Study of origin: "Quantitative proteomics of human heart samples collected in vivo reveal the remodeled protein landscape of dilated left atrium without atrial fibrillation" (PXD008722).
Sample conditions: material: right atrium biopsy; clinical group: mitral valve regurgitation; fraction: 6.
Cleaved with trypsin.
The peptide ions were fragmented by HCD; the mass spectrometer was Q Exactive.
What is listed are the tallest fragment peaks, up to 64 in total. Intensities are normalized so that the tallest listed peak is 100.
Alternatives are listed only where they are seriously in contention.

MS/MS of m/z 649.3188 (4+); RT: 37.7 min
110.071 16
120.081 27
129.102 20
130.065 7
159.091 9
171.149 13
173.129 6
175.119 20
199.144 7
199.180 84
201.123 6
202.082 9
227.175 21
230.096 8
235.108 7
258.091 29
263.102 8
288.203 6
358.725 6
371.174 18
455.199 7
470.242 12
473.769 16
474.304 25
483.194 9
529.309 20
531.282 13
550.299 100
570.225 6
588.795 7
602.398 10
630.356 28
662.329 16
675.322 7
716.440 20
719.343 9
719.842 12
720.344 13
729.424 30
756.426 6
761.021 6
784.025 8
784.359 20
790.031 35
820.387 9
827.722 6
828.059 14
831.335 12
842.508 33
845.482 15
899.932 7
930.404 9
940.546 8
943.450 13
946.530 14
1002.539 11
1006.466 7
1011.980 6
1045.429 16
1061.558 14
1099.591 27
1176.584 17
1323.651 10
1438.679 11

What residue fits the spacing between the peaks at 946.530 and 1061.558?
Observed difference: 115.028. Matching residue: aspartate (D). Residue mass: 115.027.

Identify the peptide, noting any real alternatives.
IISNSGHSFNVDFDDTENKSVLR
Certainty: 0.99

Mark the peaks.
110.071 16 imm H
120.081 27 imm F
129.102 20 ?
130.065 7 ?
159.091 9 ?
171.149 13 ?
173.129 6 IS-CO internal
175.119 20 y1
199.144 7 ?
199.180 84 a2
201.123 6 IS internal
202.082 9 SN internal
227.175 21 b2
230.096 8 ?
235.108 7 SF internal
258.091 29 ?
263.102 8 DF internal
288.203 6 y2
358.725 6 y6 2+
371.174 18 ?
455.199 7 ?
470.242 12 ?
473.769 16 y8 2+
474.304 25 y4
483.194 9 ?
529.309 20 ?
531.282 13 y9 2+
550.299 100 ?
570.225 6 ?
588.795 7 y10 2+
602.398 10 y5
630.356 28 ?
662.329 16 y11 2+
675.322 7 ?
716.440 20 y6
719.343 9 ?
719.842 12 y12 2+
720.344 13 y12 2+ M+1
729.424 30 ?
756.426 6 ?
761.021 6 y20 3+
784.025 8 ?
784.359 20 ?
790.031 35 y21 3+
820.387 9 ?
827.722 6 y22 3+
828.059 14 y22 3+ M+1
831.335 12 ?
842.508 33 ?
845.482 15 y7
899.932 7 y15 2+
930.404 9 ?
940.546 8 ?
943.450 13 ?
946.530 14 y8
1002.539 11 ?
1006.466 7 ?
1011.980 6 y17 2+
1045.429 16 ?
1061.558 14 y9
1099.591 27 ?
1176.584 17 y10
1323.651 10 y11
1438.679 11 y12
Likely co-fragmented peptide: VVPC(cam)LVTPVTGR (2+), giving 199.144 = b2, 529.309 = y5, 630.356 = y6, 729.424 = y7, 842.508 = y8, 1002.539 = y9, 1099.591 = y10